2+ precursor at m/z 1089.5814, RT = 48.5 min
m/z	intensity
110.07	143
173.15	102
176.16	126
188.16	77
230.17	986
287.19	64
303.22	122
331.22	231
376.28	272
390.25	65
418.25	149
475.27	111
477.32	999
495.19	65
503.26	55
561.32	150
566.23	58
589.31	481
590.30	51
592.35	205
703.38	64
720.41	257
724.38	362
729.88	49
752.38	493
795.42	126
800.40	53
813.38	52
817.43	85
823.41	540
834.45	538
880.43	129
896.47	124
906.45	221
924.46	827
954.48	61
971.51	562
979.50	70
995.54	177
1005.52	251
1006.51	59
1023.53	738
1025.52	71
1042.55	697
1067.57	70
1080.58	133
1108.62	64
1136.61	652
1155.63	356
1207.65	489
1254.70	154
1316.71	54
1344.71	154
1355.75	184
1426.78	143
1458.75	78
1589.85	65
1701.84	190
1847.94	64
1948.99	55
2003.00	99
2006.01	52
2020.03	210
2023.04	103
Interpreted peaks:
110.07 → H immonium
230.17 → whole tag
303.22 → a(1)
331.22 → b(1)
376.28 → y(1)
390.25 → a(2)
418.25 → b(2)
475.27 → b(3)
477.32 → y(2)
495.19 → int(HNQD)
561.32 → a(4)
589.31 → b(4)
592.35 → y(3)
703.38 → y(4)-NH3
720.41 → y(4)
724.38 → a(5)
729.88 → b(12) 2+
752.38 → b(5)
795.42 → y(12) 2+
817.43 → y(5)-NH3
823.41 → b(6)
834.45 → y(5)
896.47 → a(7)
906.45 → b(7)-H2O
924.46 → b(7)
954.48 → y(6)-NH3
971.51 → y(6)
995.54 → a(8)
1005.52 → b(8)-H2O
1006.51 → b(8)-NH3
1023.53 → b(8)
1025.52 → y(7)-NH3
1042.55 → y(7)
1080.58 → precursor-H2O 2+
1108.62 → a(9)
1136.61 → b(9)
1155.63 → y(8)
1207.65 → b(10)
1254.70 → y(9)
1316.71 → a(11)
1344.71 → b(11)
1355.75 → y(10)
1426.78 → y(11)
1458.75 → b(12)
1589.85 → y(12)
1701.84 → b(14)
1847.94 → y(15)
Peptide matches:
1. (tmt)-TSGNYATVIAHNQDTK(tmt), 99%
Elemental formula: C88[13C]8H154N24[15N]2O31; Error: +0.0 ppm; Share of listed intensity explained: 90%; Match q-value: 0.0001; Neutral mass: 2177.148 Da; Order not shown by the fragments: none

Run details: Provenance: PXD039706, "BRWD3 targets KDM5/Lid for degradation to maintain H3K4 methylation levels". Derived from Drosophila melanogaster. Experimental condition: material: embryos; time: 18-24 h after egg laying; extract: anti-HA immunoprecipitation; mixed conditions: BRWD3-HA IP and Oregon-R control IP, 3 replicates each. The sample was digested using trypsin. Instrument = Orbitrap Fusion; fragmentation = HCD.